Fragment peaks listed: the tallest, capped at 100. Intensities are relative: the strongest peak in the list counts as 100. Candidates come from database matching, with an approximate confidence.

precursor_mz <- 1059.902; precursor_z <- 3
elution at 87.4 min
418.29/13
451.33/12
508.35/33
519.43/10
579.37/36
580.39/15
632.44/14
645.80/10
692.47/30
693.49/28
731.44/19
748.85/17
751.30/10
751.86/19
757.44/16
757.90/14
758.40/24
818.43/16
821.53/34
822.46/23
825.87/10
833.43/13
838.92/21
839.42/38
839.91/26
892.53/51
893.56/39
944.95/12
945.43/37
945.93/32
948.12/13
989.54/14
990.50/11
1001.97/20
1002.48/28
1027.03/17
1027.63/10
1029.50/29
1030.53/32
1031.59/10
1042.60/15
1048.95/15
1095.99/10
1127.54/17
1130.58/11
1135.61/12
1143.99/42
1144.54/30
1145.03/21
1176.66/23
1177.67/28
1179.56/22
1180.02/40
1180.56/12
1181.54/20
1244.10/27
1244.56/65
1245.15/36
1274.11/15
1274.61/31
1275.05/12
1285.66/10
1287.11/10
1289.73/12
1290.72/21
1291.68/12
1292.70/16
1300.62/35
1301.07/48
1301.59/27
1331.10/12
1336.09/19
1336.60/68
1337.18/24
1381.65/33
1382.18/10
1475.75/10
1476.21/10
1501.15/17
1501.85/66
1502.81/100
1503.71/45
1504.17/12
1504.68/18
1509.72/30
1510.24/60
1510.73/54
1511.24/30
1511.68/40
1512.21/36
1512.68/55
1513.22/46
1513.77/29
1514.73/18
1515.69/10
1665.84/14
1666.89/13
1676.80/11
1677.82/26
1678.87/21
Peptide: [+304.2071]-LTIWGNHSATQYPDIFHAEIAGK[+304.2071]
Confidence: 99%
Mods: a TMTpro tag on the N-terminus and a TMTpro tag on K23; Calculated monoisotopic mass: 3176.6904 Da; Matched intensity: 29%; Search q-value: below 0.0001; Observed mass: 3176.684 Da; Residues the ladder does not order: G5-N6, S8-Q11, P13-D14
Fragment assignments: y(11) 1501.85, y(6) 892.53, b(17)^2+ 1143.99, b(12)^2+ 839.42, b(14)^2+ 945.43, y(3) 579.37, b(20)^2+ 1300.62, y(5) 821.53, y(2) 508.35, y(4) 692.47, y(7) 1029.50, b(19)^2+ 1244.10, y(8) 1176.66, y(5) isotope 822.46, b(18)^2+ 1179.56, y(16)^2+ 1027.03, b(11)^2+ 757.44, b(4) 818.43, y(3) isotope 580.39, y(20)^2+ 1274.11, b(3) 632.44, b(6) 989.54, y(12)^2+ 833.43, b(1) 418.29, y(1) 451.33, y(9) 1289.73, b(12) 1676.80, b(6) isotope 990.50, b(2) 519.43

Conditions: Material from Streptomyces formicae was analysed. Protease: trypsin. Measured on Orbitrap Eclipse (CID). Fragment masses are of low resolution, good to about 0.5 m/z.